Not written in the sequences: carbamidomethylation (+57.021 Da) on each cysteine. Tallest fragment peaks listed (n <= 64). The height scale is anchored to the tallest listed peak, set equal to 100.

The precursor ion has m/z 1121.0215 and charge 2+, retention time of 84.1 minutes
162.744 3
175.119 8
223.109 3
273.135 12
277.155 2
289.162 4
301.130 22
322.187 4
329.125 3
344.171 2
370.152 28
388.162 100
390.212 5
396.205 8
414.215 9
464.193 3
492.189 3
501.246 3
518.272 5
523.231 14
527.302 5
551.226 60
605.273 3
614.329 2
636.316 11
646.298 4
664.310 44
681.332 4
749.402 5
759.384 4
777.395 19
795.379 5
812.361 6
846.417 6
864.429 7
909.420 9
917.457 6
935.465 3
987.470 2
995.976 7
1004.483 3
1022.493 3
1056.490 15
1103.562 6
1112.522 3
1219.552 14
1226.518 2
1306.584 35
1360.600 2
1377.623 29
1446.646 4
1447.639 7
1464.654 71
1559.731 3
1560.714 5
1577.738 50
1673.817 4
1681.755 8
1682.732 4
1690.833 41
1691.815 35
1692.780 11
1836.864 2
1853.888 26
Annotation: 175.119 = y1 +R, 289.162 = y2 +N, 390.212 = y3 +T, 518.272 = y4 +Q, 681.332 = y5 +Y, 795.379 = y6 +N, 909.420 = y7 +N, 1056.490 = y8 +F, 1219.552 = y9 +Y, 1306.584 = y10 +S, 1377.623 = y11 +A, 1464.654 = y12 +S, 1577.738 = y13 +L, 1690.833 = y14 +L, 1853.888 = y15 +Y, 995.976 = y16++ +H, 388.162 = b3 +SYH, 551.226 = b4 +Y, 664.310 = b5 +L, 777.395 = b6 +L, 864.429 = b7 +S, 935.465 = b8 +A, 1022.493 = b9 +S, 1560.714 = b13, 501.246 = y4-NH3, 1360.600 = y11-NH3, 1447.639 = y12-NH3, 1559.731 = y13-H2O, 1836.864 = y15-NH3, 987.470 = y16-NH3++, 370.152 = b3-H2O, 646.298 = b5-H2O, 759.384 = b6-H2O, 846.417 = b7-H2O, 917.457 = b8-H2O, 1004.483 = b9-H2O, 223.109 = a2, 523.231 = a4, 636.316 = a5, 749.402 = a6, 273.135 = internal YH-CO, 277.155 = internal YL, 301.130 = internal YH, 414.215 = internal HYL, 464.193 = internal YHY, 527.302 = internal HYLL
Ranked matches:
1) SYHYLLSASYFNNYQTNR	99%
Chemical formula: C102H141N27O31
Intensity explained: 87%
Bonds covered: 16 of 17
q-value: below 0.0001
Neutral mass: 2240.028 Da
Order not shown by the fragments: S1-Y2

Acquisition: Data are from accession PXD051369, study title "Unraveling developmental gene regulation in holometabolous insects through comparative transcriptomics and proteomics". Organism of origin: Bombyx mori. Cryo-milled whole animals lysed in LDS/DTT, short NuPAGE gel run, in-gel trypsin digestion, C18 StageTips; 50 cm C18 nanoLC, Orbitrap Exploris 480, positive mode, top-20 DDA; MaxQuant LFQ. Proteins were digested with trypsin. Fragment spectra were generated by HCD and measured on Orbitrap Exploris 480.